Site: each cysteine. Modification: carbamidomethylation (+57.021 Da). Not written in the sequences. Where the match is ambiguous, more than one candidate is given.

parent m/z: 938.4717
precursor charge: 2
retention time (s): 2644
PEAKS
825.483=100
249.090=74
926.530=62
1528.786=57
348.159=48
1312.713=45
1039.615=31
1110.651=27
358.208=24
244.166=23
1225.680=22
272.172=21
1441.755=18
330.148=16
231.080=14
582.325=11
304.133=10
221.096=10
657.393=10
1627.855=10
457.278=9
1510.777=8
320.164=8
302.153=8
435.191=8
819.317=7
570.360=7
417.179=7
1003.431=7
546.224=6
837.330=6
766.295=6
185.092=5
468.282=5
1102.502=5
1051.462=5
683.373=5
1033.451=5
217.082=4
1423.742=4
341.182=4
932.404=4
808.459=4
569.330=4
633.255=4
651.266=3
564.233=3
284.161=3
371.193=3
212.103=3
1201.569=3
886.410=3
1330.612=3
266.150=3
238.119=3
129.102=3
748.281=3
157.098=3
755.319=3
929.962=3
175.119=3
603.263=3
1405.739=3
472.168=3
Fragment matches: 129.102 y1-H2O | 185.092 b2-CH4SO | 212.103 int. NP | 217.082 int. SE | 221.096 a2 | 231.080 b2-H2O | 244.166 y2 | 249.090 b2 | 284.161 b3-CH4SO | 320.164 a3 | 330.148 b3-H2O | 341.182 y3-NH3 | 348.159 b3 | 358.208 y3 | 371.193 b4-CH4SO | 417.179 b4-H2O | 435.191 b4 | 457.278 y4 | 468.282 int. PASLV | 546.224 b5-H2O | 564.233 b5 | 570.360 y5 | 582.325 int. PASLVN | 633.255 b6-H2O | 651.266 b6 | 657.393 y6 | 748.281 b7-H2O | 766.295 b7 | 808.459 y8-NH3 | 819.317 b8-H2O | 825.483 y8 | 837.330 b8 | 886.410 b9-CH4SO | 926.530 y9 | 929.962 prec-NH3++ | 932.404 b9-H2O | 1033.451 b10-H2O | 1039.615 y10 | 1051.462 b10 | 1110.651 y11 | 1225.680 y12 | 1312.713 y13 | 1423.742 y14-H2O | 1441.755 y14 | 1510.777 y15-H2O | 1528.786 y15 | 1627.855 y16
Candidate: M(ox)TVSESDALTPASLVNPK [confident]
Modifications: oxidation on M1
Formula: C79H134N20O30S
Precursor error: -0.4 ppm
Intensity explained: 89%
Bonds covered: 14 of 17
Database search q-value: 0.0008
Protein match: DNA-directed RNA polymerase subunit beta (rpoB, P77965)
Location: 333-350
Precursor neutral mass: 1874.929 Da
Residues the ladder does not order: M1-T2, P11-A12, P17-K18

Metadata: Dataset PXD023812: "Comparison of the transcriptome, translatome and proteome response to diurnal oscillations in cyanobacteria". The biological source of the sample is Synechocystis sp. PCC 6803 substr. GT-I. Sample details: strain: PCC 6803 substrain GT-I; material: cells; medium: BG-11; setting: turbidostat photobioreactor, artificial day-night light regime, 7% CO2. The proteins had been digested by trypsin. Instrument: Q Exactive HF; fragmentation: HCD.